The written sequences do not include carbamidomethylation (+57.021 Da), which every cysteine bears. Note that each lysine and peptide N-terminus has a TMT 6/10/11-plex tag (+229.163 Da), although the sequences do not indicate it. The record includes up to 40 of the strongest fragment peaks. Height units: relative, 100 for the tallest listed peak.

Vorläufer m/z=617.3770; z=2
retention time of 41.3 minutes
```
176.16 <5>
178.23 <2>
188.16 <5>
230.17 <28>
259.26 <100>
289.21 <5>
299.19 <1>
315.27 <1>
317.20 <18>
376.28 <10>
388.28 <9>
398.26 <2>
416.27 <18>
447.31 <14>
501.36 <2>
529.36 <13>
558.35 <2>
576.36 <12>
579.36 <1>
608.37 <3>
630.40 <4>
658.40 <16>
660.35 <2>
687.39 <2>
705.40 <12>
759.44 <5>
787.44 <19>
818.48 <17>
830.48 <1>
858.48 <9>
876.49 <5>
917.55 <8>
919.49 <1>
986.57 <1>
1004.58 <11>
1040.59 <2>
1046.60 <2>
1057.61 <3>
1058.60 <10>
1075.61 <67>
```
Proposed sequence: SVLEEAK
Match probability: 0.99
Elemental formula: C49[13C]8H98N10[15N]2O17 | Calculated monoisotopic mass: 1232.7382 Da | Explained intensity: 51% | Bond coverage: 6 of 6 | Protein: Alkaline phosphatase 4 (phoA, P19406) | Order taken from the database: none
Assignments:
230.17 whole tag
289.21 a1
317.20 b1
376.28 y1
388.28 a2
398.26 b2-H2O
416.27 b2
447.31 y2
501.36 a3
529.36 b3
558.35 y3-H2O
576.36 y3
608.37 prec-H2O^2
630.40 a4
658.40 b4
687.39 y4-H2O
705.40 y4
759.44 a5
787.44 b5
818.48 y5
830.48 a6
858.48 b6
917.55 y6

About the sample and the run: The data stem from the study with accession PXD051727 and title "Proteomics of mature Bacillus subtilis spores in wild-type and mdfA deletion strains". This one is from Bacillus subtilis PY79. Recorded for this sample: strain: PY79; material: mature spores; extract: high pH reversed-phase peptide fraction; fraction: 3. Proteolytic enzyme: trypsin. Measured on Orbitrap Fusion.